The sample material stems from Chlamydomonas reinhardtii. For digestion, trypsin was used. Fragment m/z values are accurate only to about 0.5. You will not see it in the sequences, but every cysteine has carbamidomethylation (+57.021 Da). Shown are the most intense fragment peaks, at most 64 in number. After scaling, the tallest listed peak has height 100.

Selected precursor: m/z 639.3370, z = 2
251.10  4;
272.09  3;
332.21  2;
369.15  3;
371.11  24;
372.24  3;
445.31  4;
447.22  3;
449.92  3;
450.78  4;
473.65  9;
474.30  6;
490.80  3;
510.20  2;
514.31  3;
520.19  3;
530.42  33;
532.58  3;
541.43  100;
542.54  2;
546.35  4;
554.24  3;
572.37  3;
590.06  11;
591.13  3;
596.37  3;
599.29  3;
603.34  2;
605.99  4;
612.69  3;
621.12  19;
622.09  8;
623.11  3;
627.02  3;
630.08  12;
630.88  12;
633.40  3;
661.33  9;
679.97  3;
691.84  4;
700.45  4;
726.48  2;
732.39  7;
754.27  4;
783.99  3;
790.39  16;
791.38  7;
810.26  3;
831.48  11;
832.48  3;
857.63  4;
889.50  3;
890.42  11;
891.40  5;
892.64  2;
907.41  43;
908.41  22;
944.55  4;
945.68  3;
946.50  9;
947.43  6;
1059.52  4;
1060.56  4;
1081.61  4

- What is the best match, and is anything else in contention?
  SMLGVEFNKPR
Match confidence: almost certain, 99%

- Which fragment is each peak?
  272.09 is y2, 332.21 is b3, 371.11 is b4-H2O, 372.24 is b4-H2O isotope, 473.65 is y8^2, 514.31 is y4, 530.42 is y9^2, 599.29 is b6-H2O, 630.08 is parent-H2O^2, 661.33 is y5, 790.39 is y6, 791.38 is y6 isotope, 889.50 is y7, 946.50 is y8, 947.43 is y8 isotope, 1059.52 is y9

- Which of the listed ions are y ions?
  y2, y4, y5, y6, y7, y8 and y9.